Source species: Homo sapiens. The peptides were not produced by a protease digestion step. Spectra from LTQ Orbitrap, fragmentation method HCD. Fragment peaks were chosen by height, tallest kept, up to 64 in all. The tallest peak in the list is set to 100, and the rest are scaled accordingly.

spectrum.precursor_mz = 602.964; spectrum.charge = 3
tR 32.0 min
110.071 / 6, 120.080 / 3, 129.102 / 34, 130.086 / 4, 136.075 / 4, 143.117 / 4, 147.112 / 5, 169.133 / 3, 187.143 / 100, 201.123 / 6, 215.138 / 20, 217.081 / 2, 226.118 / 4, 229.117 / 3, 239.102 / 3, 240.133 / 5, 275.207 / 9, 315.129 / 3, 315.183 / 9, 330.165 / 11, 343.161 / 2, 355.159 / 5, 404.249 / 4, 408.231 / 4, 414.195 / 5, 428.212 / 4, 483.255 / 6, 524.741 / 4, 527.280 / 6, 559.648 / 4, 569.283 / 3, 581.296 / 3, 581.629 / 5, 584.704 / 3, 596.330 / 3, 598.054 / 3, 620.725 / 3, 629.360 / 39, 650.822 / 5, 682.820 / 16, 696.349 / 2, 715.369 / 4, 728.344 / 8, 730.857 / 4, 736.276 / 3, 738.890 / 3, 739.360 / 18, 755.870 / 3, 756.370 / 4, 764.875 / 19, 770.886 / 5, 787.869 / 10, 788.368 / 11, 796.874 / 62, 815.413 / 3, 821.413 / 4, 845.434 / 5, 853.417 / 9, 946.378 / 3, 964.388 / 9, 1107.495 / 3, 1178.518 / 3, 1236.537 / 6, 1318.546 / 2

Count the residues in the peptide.
15 residues long.

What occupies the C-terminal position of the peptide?
The residue is lysine (K).

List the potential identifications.
TLDIKEDM[+15.9949]SEPQEKK
Certainty: 99%

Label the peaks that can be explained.
129.102	y1-H2O
130.086	y1-NH3
147.112	y1
187.143	a2
201.123	internal LD-CO
215.138	b2
217.081	internal SE
226.118	internal PQ
229.117	internal LD
275.207	y2
315.183	y5++
330.165	b3
355.159	internal EPQ
404.249	y3
483.255	internal PQEK
569.283	y14+++
581.629	precursor-CH4SO+++
629.360	y5
650.822	y11-CH4SO++
682.820	y11++
739.360	y12++
764.875	y13-CH4SO++
787.869	y13-H2O++
788.368	y13-NH3++
796.874	y13++
815.413	b7
821.413	y14-CH4SO++
845.434	y7
853.417	y14++
1107.495	y9
1178.518	b10
1236.537	y10